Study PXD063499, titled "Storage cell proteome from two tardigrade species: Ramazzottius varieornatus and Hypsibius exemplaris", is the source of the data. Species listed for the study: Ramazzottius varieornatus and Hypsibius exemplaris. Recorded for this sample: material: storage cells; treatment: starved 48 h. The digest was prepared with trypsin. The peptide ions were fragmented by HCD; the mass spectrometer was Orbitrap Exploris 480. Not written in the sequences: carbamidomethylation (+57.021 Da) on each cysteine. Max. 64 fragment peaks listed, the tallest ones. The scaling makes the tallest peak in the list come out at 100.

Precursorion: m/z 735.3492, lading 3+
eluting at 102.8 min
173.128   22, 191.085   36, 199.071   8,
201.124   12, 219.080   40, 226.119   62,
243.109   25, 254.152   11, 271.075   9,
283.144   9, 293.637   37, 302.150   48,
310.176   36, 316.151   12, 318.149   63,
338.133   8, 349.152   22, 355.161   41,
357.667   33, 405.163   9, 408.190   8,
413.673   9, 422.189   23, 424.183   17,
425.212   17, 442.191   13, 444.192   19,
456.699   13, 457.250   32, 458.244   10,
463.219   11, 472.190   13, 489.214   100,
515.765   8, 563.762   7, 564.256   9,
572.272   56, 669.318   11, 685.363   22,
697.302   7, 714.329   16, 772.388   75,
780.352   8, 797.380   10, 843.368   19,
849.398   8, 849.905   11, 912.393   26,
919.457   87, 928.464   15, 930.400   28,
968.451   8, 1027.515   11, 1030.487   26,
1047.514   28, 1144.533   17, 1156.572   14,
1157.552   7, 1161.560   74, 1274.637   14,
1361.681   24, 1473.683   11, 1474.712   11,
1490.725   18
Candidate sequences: {"M[Oxidation]AVGNPQESLNQFSIDFYK": "very high, 99%"}
Modifications: oxidation on M1
Formula: C98H146N24O32S
Calculated mass: 2203.0256 Da
Error: +0.1 ppm
Matched intensity: 74%
Bond coverage: 14 of 18
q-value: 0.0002
Protein: Serpin domain-containing protein (RvY_19457-1, A0A1D1WAA6)
Protein positions: 33-51
Neutral mass: 2203.026 Da
Fragment matches: 173.13 -> SL-CO internal, 191.09 -> a2, 201.12 -> SL internal, 219.08 -> b2, 226.12 -> PQ internal, 243.11 -> NQ internal, 254.15 -> b3-CH4SO, 310.18 -> y2, 316.15 -> SID internal, 318.15 -> b3, 355.16 -> PQE internal, 425.21 -> b5-CH4SO, 442.19 -> PQES internal, 457.25 -> y3, 463.22 -> FSID internal, 472.19 -> b5-NH3, 489.21 -> b5, 572.27 -> y4, 669.32 -> PQESLN internal, 685.36 -> y5, 697.30 -> b7-NH3, 714.33 -> b7, 772.39 -> y6, 843.37 -> b8, 849.91 -> y14-NH3^2+, 912.39 -> b9-H2O, 919.46 -> y7, 930.40 -> b9, 1030.49 -> y8-NH3, 1047.51 -> y8, 1144.53 -> y9-NH3, 1161.56 -> y9, 1274.64 -> y10, 1361.68 -> y11, 1473.68 -> y12-NH3, 1490.73 -> y12